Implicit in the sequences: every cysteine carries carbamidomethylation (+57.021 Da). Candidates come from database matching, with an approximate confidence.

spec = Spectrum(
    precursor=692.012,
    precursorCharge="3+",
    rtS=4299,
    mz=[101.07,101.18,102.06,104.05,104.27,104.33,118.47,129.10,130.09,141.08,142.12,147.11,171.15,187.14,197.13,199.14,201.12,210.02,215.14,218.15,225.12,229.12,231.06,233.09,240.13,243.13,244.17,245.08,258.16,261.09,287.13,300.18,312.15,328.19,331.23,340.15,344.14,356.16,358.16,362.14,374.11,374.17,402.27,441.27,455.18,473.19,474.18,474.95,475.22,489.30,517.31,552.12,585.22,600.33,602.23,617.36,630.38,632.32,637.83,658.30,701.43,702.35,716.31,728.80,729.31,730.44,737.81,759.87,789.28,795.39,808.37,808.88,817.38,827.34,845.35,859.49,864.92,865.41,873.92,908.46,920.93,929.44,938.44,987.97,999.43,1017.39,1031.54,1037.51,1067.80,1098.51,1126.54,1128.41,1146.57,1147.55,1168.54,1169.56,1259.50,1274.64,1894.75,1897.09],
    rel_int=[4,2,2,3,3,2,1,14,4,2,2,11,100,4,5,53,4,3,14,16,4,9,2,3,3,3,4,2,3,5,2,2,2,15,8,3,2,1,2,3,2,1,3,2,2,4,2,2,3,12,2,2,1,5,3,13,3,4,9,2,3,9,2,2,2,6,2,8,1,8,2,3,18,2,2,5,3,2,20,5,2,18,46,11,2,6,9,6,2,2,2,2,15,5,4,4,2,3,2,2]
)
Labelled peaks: 147.11 -> y1, 218.15 -> y2, 331.23 -> y3, 402.27 -> y4, 489.30 -> y5, 617.36 -> y6, 730.44 -> y7, 859.49 -> y8, 1031.54 -> y10, 1146.57 -> y11, 1274.64 -> y12, 637.83 -> y12^2+, 702.35 -> y13^2+, 759.87 -> y14^2+, 817.38 -> y15^2+, 873.92 -> y16^2+, 938.44 -> y17^2+, 987.97 -> y18^2+, 199.14 -> b2, 328.19 -> b3, 441.27 -> b4, 129.10 -> y1-18, 130.09 -> y1-17, 201.12 -> y2-17, 600.33 -> y6-17, 300.18 -> y6-18^2+, 808.37 -> y15-18^2+, 864.92 -> y16-18^2+, 865.41 -> y16-17^2+, 929.44 -> y17-18^2+, 171.15 -> a2, 1037.51 -> parent^2+, 215.14 -> int EL-28, 225.12 -> int EL-18, 229.12 -> int VE, 231.06 -> int DD, 243.13 -> int EL, 245.08 -> int DE, 340.15 -> int ELD-18, 344.14 -> int LDD, 358.16 -> int ELD, 473.19 -> int ELDD, 101.07 -> imm(Q), 102.06 -> imm(E), 808.88 -> y15-18^2+ iso1
Ranked matches:
1. VVELDDEKDGDEIQSALAK	very strong, 99%
Elemental formula: C87H144N22O36
Theoretical neutral mass: 2073.0114 Da
Backbone bonds with an ion: 17 of 18
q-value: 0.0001
Precursor neutral mass: 2073.014 Da

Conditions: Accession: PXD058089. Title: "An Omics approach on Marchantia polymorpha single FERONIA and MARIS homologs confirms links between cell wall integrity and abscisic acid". Species of origin: Marchantia polymorpha. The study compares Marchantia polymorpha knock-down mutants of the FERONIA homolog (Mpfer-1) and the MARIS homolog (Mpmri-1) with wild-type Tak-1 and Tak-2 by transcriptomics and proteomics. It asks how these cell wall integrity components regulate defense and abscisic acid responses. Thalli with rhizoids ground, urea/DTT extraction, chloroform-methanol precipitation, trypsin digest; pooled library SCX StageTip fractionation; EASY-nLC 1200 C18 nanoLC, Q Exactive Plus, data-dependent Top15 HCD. Conditions of this sample: run type: fraction series; material: thallus with rhizoids; pooled conditions: Tak-1, Tak-2, Mpfer-1, Mpmri-1; extract: strong cation exchange fractionation; fraction: SCX fraction 5. Digestion: trypsin. Fragment spectra were generated by HCD and measured on Q Exactive Plus.